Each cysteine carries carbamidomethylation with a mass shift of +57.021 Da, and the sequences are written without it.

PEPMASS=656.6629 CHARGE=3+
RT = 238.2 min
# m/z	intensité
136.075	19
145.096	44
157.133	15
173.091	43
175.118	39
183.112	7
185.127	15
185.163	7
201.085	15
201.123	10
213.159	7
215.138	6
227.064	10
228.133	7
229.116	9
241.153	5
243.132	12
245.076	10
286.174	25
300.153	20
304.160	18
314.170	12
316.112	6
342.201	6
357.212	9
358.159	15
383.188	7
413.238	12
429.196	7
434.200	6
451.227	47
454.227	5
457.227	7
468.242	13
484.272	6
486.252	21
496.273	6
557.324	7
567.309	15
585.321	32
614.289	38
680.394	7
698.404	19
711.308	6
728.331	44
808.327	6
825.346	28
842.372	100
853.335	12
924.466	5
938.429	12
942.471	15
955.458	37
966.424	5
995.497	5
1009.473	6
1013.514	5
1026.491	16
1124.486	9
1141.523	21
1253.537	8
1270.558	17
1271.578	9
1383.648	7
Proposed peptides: none found
Neutral mass: 1966.967 Da

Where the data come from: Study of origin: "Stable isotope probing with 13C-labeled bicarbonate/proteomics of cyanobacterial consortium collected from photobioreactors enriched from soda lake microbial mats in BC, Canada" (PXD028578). organism=Phormidium sp. OSCR. Sample conditions: material: cell pellet; treatment: 13C-bicarbonate (2% 13C); setting: stirred photobioreactor, 16:8 h light:dark. enzyme=trypsin. Instrument = Q Exactive; fragmentation = HCD.